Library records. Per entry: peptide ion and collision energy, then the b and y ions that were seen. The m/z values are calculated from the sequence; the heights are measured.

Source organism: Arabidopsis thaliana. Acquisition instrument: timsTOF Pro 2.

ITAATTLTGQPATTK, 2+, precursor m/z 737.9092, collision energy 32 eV
349.208 972 y3
357.213 486 b4
420.245 558 y4
517.298 348 y5
559.309 330 b6
645.357 165 y6
672.393 370 b7
702.378 424 y7
803.426 999 y8
916.510 674 y9
958.520 192 b10
1017.557 321 y10
1118.605 522 y11
1189.642 388 y12
1260.679 103 y13
1361.727 419 y14

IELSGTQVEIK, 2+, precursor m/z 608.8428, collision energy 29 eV
243.134 999 b2
356.218 674 b3
389.239 602 y3
488.308 666 y4
601.319 833 b6
774.436 262 y7
828.446 824 b8
861.468 761 y8
974.552 801 y9
1103.594 555 y10

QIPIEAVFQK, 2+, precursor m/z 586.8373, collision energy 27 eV
242.150 999 b2
521.308 204 y4
592.345 715 y5
721.388 817 y6
834.472 452 y7
931.525 817 y8

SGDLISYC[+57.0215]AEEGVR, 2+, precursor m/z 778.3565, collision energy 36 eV
260.088 661 b3
373.172 765 b4
486.256 393 b5
589.294 999 y5
660.331 434 y6
736.351 620 b7
820.362 744 y7
967.419 593 b9
983.425 668 y8
1070.457 820 y9
1183.541 282 y10